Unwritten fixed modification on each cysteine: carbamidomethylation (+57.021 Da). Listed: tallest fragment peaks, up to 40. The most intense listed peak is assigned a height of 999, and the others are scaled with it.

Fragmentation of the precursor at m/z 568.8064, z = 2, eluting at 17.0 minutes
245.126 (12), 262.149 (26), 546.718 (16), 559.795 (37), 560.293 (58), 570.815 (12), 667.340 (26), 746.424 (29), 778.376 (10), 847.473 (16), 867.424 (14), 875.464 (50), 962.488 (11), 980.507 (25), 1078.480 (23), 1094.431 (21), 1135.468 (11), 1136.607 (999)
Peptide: RIAEIYESR (secure, 99%)
Molecular formula: C49H81N15O16
Calculated mass: 1135.5986 Da
Mass error: -0.3 ppm
Bond coverage: 6 of 8
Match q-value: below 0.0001
Organism: Brucella abortus
Neutral mass: 1135.598 Da
Marked peaks:
- y2 +SR, 262.149
- y5 +IYE, 667.340
- y7 +AE, 867.424
- y8 +I, 980.507
- b6, 746.424
- b7 +E, 875.464
- b8 +S, 962.488
- y2-17, 245.126
- y6-18, 778.376
- a7, 847.473
- parent-18^2, 559.795
- parent-17^2, 560.293
- parent, 1136.607

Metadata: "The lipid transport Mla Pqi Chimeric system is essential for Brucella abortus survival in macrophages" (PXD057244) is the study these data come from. Taxonomy: Brucella abortus. Sample conditions: material: cell lysate; extract: Strep-tag affinity pull-down of MpcA (MagStrep XT beads). The protease used was trypsin. Acquisition was done on timsTOF Pro.